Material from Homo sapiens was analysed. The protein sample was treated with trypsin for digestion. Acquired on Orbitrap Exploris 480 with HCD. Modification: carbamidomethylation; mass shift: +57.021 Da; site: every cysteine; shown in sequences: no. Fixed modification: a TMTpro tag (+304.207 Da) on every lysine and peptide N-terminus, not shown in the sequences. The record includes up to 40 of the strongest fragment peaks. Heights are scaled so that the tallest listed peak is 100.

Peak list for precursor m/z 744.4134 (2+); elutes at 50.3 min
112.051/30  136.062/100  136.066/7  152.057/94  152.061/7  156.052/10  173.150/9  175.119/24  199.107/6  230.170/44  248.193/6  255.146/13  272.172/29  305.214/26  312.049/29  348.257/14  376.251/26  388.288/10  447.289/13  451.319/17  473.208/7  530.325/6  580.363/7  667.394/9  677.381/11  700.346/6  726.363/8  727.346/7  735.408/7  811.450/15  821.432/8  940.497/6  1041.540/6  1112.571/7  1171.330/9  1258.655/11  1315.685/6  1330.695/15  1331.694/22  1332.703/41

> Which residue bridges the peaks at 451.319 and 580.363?
The separation is 129.044, consistent with glutamate (E) at residue mass 129.043.

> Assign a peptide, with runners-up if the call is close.
AATEGSSEK (confidence 0.99)

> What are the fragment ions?
305.214 (intact tag), 348.257 (a1), 376.251 (b1), 447.289 (b2), 451.319 (y1), 530.325 (b3-18), 580.363 (y2), 667.394 (y3), 677.381 (b4), 735.408 (precursor-18^2), 811.450 (y5), 821.432 (b6), 940.497 (y6), 1041.540 (y7), 1112.571 (y8)

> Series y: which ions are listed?
y1, y2, y3, y5, y6, y7 and y8.

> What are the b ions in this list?
b1, b2, b4 and b6.

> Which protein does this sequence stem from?
Transcription factor 20 (TCF20, Q9UGU0), residues 1811 to 1819.

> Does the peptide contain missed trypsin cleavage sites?
None.